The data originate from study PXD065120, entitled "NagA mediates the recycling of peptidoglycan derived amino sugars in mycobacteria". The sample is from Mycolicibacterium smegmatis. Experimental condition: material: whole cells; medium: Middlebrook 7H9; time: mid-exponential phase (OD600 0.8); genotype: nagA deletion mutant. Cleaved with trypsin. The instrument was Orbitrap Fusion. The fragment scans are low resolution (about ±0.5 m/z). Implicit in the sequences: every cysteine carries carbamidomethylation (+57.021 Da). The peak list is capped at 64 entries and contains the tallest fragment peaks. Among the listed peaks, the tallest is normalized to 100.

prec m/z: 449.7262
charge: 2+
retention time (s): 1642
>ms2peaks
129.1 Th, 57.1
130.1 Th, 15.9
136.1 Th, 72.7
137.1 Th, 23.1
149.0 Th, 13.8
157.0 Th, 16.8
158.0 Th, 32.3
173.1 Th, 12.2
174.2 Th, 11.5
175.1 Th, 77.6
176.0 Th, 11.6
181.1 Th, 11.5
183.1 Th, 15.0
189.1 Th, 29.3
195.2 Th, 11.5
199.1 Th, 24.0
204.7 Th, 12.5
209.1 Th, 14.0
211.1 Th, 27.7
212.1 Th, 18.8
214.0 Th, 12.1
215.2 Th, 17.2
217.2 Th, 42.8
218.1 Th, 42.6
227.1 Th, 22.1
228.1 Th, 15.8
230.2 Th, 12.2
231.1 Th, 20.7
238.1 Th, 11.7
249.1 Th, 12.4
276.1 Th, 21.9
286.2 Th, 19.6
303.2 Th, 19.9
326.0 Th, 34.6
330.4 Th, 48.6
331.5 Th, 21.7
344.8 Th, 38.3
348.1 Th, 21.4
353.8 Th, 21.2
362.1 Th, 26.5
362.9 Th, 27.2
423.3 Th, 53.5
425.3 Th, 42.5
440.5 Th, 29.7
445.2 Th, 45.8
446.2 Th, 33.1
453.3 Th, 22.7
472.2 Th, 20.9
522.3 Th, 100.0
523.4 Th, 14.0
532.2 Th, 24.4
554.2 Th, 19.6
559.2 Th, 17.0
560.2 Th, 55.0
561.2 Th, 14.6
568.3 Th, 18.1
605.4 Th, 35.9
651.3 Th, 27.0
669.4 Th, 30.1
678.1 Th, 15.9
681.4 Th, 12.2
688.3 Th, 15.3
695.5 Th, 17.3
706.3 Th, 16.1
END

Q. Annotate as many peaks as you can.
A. b2 129.1, y1 175.1, b3 230.2, y2 276.1, y3 423.3, y4 522.3, y4 13C 523.4, y5-H2O 651.3, y5 669.4

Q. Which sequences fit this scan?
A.
#1 GATM[Oxidation]VFTR (secure, 99%)

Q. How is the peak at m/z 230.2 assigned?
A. It is b3 at m/z 230.2: the first 3 residues (GAT), charge 1+.